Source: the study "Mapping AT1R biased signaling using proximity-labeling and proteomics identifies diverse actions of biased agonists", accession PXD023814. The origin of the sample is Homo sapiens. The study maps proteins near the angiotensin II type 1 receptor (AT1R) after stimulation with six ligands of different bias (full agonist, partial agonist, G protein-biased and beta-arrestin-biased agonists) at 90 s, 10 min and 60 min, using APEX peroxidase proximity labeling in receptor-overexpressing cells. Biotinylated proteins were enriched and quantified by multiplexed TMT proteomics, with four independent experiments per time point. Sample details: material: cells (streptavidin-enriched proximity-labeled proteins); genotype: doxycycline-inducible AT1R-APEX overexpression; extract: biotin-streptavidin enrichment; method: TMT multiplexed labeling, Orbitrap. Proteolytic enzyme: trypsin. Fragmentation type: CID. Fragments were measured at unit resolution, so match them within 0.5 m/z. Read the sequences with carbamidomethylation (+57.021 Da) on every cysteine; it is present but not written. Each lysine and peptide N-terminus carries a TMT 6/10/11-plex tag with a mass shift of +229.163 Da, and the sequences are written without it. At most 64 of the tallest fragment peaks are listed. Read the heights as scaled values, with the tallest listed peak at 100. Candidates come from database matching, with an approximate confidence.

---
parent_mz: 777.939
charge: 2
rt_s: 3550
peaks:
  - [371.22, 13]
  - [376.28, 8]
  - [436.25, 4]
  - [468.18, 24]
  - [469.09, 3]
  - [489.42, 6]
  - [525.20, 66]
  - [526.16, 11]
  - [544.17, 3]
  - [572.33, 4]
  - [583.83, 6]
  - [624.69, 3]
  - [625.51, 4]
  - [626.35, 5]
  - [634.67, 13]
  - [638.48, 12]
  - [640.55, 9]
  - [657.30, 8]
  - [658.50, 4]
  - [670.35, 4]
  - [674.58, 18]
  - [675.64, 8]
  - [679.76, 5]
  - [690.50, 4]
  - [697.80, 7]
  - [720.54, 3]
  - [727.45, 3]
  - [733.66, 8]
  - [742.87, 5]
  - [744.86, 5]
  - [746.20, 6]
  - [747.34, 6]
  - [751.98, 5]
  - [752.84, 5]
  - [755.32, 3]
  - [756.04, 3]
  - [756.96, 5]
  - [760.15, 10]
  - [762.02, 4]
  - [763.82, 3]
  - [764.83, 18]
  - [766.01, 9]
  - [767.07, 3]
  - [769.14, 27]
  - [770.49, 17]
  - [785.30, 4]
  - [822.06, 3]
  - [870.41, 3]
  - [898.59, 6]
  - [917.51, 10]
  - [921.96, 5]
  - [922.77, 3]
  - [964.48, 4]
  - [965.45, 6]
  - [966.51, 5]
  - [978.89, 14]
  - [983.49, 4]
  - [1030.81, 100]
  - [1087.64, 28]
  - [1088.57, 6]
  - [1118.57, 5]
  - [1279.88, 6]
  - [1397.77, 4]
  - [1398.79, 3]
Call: QEGIIFIGPPPSA (0.99)
Modifications: only the fixed ones
Elemental formula: C70[13C]4H116N15[15N]O20
Bond coverage: 7 of 12
Protein: Methylcrotonoyl-CoA carboxylase subunit alpha, mitochondrial (MCCC1, Q96RQ3)
Residues: 144-156
Species: Homo sapiens
Neutral mass: 1553.863 Da
Assigned peaks:
* 371.22 = y4
* 468.18 = y5
* 469.09 = y5 isotope
* 525.20 = y6
* 526.16 = y6 isotope
* 544.17 = b3
* 638.48 = y7
* 640.55 = b4-NH3
* 657.30 = b4
* 658.50 = b4 isotope
* 769.14 = p-H2O++
* 770.49 = b5
* 785.30 = y8
* 898.59 = y9
* 917.51 = b6
* 1030.81 = b7
* 1087.64 = b8
* 1088.57 = b8 isotope